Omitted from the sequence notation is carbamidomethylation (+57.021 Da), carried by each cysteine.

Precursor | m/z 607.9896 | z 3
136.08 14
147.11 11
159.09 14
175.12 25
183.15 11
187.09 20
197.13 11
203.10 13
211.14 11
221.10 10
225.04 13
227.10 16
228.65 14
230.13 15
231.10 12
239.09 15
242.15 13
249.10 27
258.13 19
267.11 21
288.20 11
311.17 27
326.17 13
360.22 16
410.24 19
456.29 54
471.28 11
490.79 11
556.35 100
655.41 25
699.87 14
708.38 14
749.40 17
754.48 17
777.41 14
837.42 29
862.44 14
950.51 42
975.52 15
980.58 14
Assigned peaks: y1 (147.11), y3 (360.22), y5 (556.35), y6 (655.41), y7 (754.48), y9 (980.58), y9 2+ (490.79), b2 (258.13), a2 (230.13), internal PVN (311.17), internal PEV (326.17), internal VPVN (410.24), W immonium (159.09)
Match: AWENGNIGPEVVPVNVK - fairly high
Mods: none; Chemical formula: C82H128N22O25; Error: +2.7 ppm; Bond coverage: 7 of 16; Neutral mass: 1820.947 Da; Residues the ladder does not order: A1-W2, E3-G8, P9-E10, P13-V14, N15-V16

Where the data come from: The proteins were cleaved with trypsin. The technique used to fragment the peptides was HCD.